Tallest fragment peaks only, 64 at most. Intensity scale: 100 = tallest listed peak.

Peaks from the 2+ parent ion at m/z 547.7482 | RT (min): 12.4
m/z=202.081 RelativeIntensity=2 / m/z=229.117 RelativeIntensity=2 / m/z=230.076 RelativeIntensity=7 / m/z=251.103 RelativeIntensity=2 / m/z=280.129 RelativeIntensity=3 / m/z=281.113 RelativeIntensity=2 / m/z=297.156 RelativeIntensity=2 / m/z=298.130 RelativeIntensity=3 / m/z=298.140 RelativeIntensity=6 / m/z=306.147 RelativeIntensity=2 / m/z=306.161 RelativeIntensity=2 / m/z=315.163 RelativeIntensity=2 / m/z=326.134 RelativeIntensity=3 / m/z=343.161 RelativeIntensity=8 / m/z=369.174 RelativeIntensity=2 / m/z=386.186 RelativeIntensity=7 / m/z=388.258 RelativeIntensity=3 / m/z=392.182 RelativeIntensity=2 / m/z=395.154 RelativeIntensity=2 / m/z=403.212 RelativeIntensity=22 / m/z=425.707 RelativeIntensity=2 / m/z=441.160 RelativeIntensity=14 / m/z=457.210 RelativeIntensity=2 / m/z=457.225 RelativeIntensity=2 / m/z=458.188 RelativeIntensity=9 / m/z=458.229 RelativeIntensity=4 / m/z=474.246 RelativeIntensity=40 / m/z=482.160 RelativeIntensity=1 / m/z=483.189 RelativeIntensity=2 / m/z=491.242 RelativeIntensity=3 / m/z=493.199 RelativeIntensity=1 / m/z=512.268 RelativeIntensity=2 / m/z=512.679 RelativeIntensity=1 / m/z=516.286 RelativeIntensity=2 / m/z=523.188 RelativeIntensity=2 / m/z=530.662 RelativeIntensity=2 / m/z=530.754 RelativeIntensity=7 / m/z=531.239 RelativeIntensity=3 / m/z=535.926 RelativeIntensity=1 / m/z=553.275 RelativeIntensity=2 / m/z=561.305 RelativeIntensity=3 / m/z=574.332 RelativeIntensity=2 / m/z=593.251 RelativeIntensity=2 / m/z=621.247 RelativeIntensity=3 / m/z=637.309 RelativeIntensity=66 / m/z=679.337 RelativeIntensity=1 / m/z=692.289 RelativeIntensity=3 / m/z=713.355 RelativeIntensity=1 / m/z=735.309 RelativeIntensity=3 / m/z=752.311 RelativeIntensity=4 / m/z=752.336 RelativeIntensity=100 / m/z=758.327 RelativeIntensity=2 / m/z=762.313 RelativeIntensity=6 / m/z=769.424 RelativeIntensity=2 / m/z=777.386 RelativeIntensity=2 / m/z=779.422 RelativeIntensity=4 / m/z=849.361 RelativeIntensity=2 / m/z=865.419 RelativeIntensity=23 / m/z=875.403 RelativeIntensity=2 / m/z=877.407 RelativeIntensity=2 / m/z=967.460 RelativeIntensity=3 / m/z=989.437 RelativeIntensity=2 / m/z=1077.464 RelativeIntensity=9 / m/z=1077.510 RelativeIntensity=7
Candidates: {"DNIDYAPMR": "firm, 99%"}
PTMs: none
Molecular formula: C46H71N13O16S
Calculated mass: 1093.4862 Da
Matched intensity: 73%
Bond coverage: 6 of 8
From protein: Nucleoporin NUP192 (NUP192, P47054)
Taxon: Saccharomyces cerevisiae
Precursor neutral mass: 1093.482 Da
Interpreted peaks:
m/z=202.081 RelativeIntensity=2 ion=a2 / m/z=229.117 RelativeIntensity=2 ion=y4-NH3(2+) / m/z=230.076 RelativeIntensity=7 ion=b2 / m/z=251.103 RelativeIntensity=2 ion=unknown / m/z=280.129 RelativeIntensity=3 ion=unknown / m/z=281.113 RelativeIntensity=2 ion=unknown / m/z=297.156 RelativeIntensity=2 ion=unknown / m/z=298.130 RelativeIntensity=3 ion=unknown / m/z=298.140 RelativeIntensity=6 ion=unknown / m/z=306.147 RelativeIntensity=2 ion=unknown / m/z=306.161 RelativeIntensity=2 ion=y2 / m/z=315.163 RelativeIntensity=2 ion=a3 / m/z=326.134 RelativeIntensity=3 ion=b3-NH3 / m/z=343.161 RelativeIntensity=8 ion=b3 / m/z=369.174 RelativeIntensity=2 ion=unknown / m/z=386.186 RelativeIntensity=7 ion=y3-NH3 / m/z=388.258 RelativeIntensity=3 ion=unknown / m/z=392.182 RelativeIntensity=2 ion=int(IDY) / m/z=395.154 RelativeIntensity=2 ion=unknown / m/z=403.212 RelativeIntensity=22 ion=y3 / m/z=425.707 RelativeIntensity=2 ion=unknown / m/z=441.160 RelativeIntensity=14 ion=b4-NH3 / m/z=457.210 RelativeIntensity=2 ion=unknown / m/z=457.225 RelativeIntensity=2 ion=y4-NH3 / m/z=458.188 RelativeIntensity=9 ion=b4 / m/z=458.229 RelativeIntensity=4 ion=unknown / m/z=474.246 RelativeIntensity=40 ion=y4 / m/z=482.160 RelativeIntensity=1 ion=unknown / m/z=483.189 RelativeIntensity=2 ion=unknown / m/z=491.242 RelativeIntensity=3 ion=unknown / m/z=493.199 RelativeIntensity=1 ion=unknown / m/z=512.268 RelativeIntensity=2 ion=unknown / m/z=512.679 RelativeIntensity=1 ion=unknown / m/z=516.286 RelativeIntensity=2 ion=unknown / m/z=523.188 RelativeIntensity=2 ion=unknown / m/z=530.662 RelativeIntensity=2 ion=unknown / m/z=530.754 RelativeIntensity=7 ion=unknown / m/z=531.239 RelativeIntensity=3 ion=unknown / m/z=535.926 RelativeIntensity=1 ion=unknown / m/z=553.275 RelativeIntensity=2 ion=unknown / m/z=561.305 RelativeIntensity=3 ion=unknown / m/z=574.332 RelativeIntensity=2 ion=unknown / m/z=593.251 RelativeIntensity=2 ion=a5 / m/z=621.247 RelativeIntensity=3 ion=b5 / m/z=637.309 RelativeIntensity=66 ion=y5 / m/z=679.337 RelativeIntensity=1 ion=unknown / m/z=692.289 RelativeIntensity=3 ion=b6 / m/z=713.355 RelativeIntensity=1 ion=unknown / m/z=735.309 RelativeIntensity=3 ion=y6-NH3 / m/z=752.311 RelativeIntensity=4 ion=unknown / m/z=752.336 RelativeIntensity=100 ion=y6 / m/z=758.327 RelativeIntensity=2 ion=unknown / m/z=762.313 RelativeIntensity=6 ion=unknown / m/z=769.424 RelativeIntensity=2 ion=unknown / m/z=777.386 RelativeIntensity=2 ion=unknown / m/z=779.422 RelativeIntensity=4 ion=unknown / m/z=849.361 RelativeIntensity=2 ion=unknown / m/z=865.419 RelativeIntensity=23 ion=y7 / m/z=875.403 RelativeIntensity=2 ion=unknown / m/z=877.407 RelativeIntensity=2 ion=unknown / m/z=967.460 RelativeIntensity=3 ion=unknown / m/z=989.437 RelativeIntensity=2 ion=unknown / m/z=1077.464 RelativeIntensity=9 ion=unknown / m/z=1077.510 RelativeIntensity=7 ion=unknown

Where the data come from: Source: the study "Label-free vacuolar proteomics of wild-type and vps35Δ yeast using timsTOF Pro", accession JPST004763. The sample is from Saccharomyces cerevisiae. Vacuoles were isolated from wild-type and vps35 deletion Saccharomyces cerevisiae grown to stationary phase and analysed by label-free proteomics. The aim was to identify retromer cargoes that accumulate in vacuoles when the retromer subunit Vps35 is missing. Experimental condition: strain: BY4741; material: isolated vacuoles; genotype: vps35 deletion; time: stationary phase. Proteolysis: trypsin. The instrument in this experiment was timsTOF Pro.